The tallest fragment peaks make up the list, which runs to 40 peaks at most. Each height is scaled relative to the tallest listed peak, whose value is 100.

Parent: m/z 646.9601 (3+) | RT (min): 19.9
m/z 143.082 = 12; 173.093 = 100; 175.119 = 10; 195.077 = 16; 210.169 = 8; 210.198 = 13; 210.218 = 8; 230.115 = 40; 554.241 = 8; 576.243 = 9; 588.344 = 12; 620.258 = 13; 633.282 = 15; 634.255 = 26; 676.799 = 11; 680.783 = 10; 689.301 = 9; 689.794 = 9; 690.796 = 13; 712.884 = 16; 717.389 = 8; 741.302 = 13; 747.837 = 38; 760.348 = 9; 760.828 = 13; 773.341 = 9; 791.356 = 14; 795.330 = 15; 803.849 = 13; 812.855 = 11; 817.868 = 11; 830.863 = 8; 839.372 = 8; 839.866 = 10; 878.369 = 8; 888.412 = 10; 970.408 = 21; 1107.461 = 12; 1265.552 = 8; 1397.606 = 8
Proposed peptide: TQPDRC[+57.0215]PDHC[+57.0215]LR[+0.9840]SAAGP (0.40)
Measured neutral mass: 1937.858 Da
Fragment assignments:
173.09  y2
230.12  b2
970.41  b8
1107.46  b9
554.24  b9 2+
634.26  b10 2+
690.80  b11 2+
812.86  b13 2+
741.30  b6-NH3
760.83  b12-NH3 2+
803.85  b13-H2O 2+
839.37  b14-H2O 2+
839.87  b14-NH3 2+
143.08  int. AA

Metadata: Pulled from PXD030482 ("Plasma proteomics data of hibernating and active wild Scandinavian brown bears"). Biological source: Ursus arctos arctos. Recorded for this sample: material: blood plasma (EDTA); extract: 50K MWCO filter permeate. The protein sample was treated with trypsin for digestion. Acquisition: HCD on Q Exactive HF.